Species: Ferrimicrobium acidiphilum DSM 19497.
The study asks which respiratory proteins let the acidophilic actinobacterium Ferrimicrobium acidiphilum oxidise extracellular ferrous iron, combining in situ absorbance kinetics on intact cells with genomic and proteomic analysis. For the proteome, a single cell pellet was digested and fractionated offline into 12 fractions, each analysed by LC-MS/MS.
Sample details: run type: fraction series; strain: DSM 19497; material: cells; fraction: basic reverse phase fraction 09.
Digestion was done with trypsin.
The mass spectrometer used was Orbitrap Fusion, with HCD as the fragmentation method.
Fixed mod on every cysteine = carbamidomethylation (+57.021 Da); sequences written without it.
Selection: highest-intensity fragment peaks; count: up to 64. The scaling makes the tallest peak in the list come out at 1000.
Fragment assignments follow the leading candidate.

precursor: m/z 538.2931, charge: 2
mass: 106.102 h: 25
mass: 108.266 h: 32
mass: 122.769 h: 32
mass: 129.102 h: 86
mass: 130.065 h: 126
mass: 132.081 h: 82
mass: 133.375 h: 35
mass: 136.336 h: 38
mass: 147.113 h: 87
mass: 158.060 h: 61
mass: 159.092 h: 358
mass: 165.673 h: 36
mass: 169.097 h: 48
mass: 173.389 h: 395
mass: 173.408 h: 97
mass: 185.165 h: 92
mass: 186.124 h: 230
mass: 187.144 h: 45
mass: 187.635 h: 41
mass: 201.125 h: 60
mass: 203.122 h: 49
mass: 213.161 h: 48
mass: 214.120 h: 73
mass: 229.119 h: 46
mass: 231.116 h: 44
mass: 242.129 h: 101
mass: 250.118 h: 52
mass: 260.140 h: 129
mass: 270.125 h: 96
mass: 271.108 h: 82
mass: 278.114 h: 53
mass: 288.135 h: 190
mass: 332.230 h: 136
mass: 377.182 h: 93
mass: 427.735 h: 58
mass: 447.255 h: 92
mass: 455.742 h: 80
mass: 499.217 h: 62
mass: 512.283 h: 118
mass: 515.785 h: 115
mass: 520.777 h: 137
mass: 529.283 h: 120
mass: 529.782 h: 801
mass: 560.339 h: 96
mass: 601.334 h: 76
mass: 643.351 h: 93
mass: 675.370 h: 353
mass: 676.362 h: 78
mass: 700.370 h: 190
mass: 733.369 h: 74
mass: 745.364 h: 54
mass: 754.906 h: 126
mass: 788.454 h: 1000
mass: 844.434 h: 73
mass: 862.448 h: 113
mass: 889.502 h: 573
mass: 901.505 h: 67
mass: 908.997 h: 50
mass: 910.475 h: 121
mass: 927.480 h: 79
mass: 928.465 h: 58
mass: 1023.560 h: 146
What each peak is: 788.454: y7, 529.782: prec-NH3^2, 889.502: y8, 159.092: W immonium, 675.370: y6, 186.124: int(GK), 288.135: b2, 332.230: y3, 260.140: a2, 529.283: prec-H2O^2, 270.125: b2-H2O, 560.339: y5, 447.255: y4, 147.113: y1, 129.102: y1-H2O, 201.125: int(ID-CO), 229.119: int(ID)
Call: WTIDIDGKK
Confidence: near certain
Competing matches: -
Modifications: none; Elemental formula: C49H78N12O15; Monoisotopic mass: 1074.5710 Da; Precursor error: +0.6 ppm; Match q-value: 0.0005; Measured neutral mass: 1074.572 Da